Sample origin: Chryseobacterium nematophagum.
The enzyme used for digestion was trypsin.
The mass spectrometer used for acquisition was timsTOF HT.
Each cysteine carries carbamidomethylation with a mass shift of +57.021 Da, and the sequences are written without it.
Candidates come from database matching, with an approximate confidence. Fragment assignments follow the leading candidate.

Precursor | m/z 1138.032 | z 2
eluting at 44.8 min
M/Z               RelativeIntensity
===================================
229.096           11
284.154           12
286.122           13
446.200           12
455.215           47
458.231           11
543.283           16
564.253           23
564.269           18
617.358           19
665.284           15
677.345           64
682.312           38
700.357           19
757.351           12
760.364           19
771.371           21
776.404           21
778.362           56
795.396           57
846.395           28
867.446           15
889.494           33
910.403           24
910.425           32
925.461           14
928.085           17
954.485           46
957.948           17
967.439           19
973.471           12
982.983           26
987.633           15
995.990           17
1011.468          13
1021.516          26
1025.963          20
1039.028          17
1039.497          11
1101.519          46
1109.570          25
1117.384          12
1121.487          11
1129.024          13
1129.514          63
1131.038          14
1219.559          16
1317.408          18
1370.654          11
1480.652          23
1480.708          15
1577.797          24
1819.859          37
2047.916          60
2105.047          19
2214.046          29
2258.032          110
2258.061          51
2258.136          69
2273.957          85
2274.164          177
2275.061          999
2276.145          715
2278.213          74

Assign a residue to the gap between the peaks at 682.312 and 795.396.
The interval measures 113.084 and matches leucine or isoleucine (L/I), residue mass 113.084.

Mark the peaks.
- y5, 617.358
- y7 +SY, 867.446
- y8 +S, 954.485
- y9 +M[Oxidation], 1101.519
- y12 +DTY, 1480.652
- y15 +PEI, 1819.859
- y16^2+ +N, 967.439
- y17 +N, 2047.916
- b6, 682.312
- b7 +I, 795.396
- b8 +D, 910.425
- b9 +T, 1011.468
- b6-NH3, 665.284
- b7-NH3, 778.362
- parent-H2O^2+, 1129.024
- parent-NH3^2+, 1129.514

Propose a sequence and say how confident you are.
NINNPEIDTYM[Oxidation]SSYIDELK
ID confidence: almost certain